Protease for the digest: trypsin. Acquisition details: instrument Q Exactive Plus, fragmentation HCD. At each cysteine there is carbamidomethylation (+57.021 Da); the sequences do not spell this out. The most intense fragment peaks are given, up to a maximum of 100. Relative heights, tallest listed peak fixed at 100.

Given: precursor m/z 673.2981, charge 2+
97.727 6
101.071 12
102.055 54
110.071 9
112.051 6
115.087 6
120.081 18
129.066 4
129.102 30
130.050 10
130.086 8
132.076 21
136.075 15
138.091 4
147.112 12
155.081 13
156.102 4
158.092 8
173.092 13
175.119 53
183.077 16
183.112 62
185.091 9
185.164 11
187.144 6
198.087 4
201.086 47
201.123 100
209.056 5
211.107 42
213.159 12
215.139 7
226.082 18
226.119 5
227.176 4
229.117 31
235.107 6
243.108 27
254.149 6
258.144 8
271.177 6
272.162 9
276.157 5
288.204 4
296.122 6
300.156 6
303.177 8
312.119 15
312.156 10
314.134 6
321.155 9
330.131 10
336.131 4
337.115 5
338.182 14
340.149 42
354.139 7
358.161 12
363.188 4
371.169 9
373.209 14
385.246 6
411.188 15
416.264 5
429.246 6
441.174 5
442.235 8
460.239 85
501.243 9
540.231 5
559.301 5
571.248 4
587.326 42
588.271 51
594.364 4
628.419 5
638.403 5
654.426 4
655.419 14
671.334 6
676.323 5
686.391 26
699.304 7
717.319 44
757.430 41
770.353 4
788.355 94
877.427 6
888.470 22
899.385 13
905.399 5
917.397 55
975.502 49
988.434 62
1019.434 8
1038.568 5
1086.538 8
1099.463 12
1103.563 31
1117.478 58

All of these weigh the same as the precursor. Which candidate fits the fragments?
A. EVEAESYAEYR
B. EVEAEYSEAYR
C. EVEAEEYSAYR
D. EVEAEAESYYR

D (EVEAEAESYYR). Matched b and y ions per candidate: 8 for A, 8 for B, 8 for C and 11 for D.

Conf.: firm, 99%
Peak labels:
| m/z | ion |
|---|---|
| 102.055 | a1 |
| 136.075 | immonium Y |
| 158.092 | y1-NH3 |
| 173.092 | int. EA-CO |
| 175.119 | y1 |
| 183.077 | int. EA-H2O |
| 201.086 | int. EA |
| 201.123 | a2 |
| 211.107 | b2-H2O |
| 229.117 | b2 |
| 300.156 | int. VEA |
| 312.119 | int. EAE-H2O |
| 321.155 | y2-NH3 |
| 330.131 | int. EAE |
| 338.182 | y2 |
| 340.149 | b3-H2O |
| 358.161 | b3 |
| 411.188 | b4-H2O |
| 501.243 | y3 |
| 540.231 | b5-H2O |
| 571.248 | y4-NH3 |
| 588.271 | y4 |
| 699.304 | y5-H2O |
| 717.319 | y5 |
| 788.355 | y6 |
| 899.385 | y7-H2O |
| 917.397 | y7 |
| 988.434 | y8 |
| 1099.463 | y9-H2O |
| 1117.478 | y9 |